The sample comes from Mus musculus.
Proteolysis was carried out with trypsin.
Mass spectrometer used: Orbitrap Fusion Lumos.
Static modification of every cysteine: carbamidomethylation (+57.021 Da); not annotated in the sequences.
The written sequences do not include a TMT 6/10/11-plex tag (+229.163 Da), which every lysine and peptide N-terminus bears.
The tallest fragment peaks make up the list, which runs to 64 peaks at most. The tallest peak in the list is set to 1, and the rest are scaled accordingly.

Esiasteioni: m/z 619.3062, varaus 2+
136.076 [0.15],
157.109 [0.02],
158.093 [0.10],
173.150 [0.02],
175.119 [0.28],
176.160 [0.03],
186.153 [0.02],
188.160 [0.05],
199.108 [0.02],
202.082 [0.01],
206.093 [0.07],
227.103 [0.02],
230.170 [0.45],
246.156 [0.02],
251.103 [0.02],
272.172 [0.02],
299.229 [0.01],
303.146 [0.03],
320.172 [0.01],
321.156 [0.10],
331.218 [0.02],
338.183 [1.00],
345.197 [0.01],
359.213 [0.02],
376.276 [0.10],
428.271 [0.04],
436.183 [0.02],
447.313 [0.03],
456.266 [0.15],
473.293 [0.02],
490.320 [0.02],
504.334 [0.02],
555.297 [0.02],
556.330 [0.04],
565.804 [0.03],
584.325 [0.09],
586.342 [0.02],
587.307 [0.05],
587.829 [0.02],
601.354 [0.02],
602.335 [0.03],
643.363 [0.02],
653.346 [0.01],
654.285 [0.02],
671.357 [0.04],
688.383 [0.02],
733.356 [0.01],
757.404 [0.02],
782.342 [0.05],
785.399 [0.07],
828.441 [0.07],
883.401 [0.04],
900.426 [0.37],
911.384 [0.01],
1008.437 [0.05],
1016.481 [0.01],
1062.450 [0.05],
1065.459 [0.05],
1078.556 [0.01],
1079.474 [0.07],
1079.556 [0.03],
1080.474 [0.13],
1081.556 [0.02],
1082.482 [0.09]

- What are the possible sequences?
  PEQSNDYR
ID confidence: 99%

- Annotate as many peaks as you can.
  Imm-Y 136.076, y1-H2O 157.109, y1-NH3 158.093, y1 175.119, int SN 202.082, whole tag 230.170, a1 299.229, y2-H2O 320.172, y2-NH3 321.156, y2 338.183, a2 428.271, y3-NH3 436.183, b2 456.266, a3 556.330, b3 584.325, a4 643.363, b4-H2O 653.346, y5 654.285, b4 671.357, a5 757.404, y6 782.342, b5 785.399, b6-NH3 883.401, b6 900.426, y7 911.384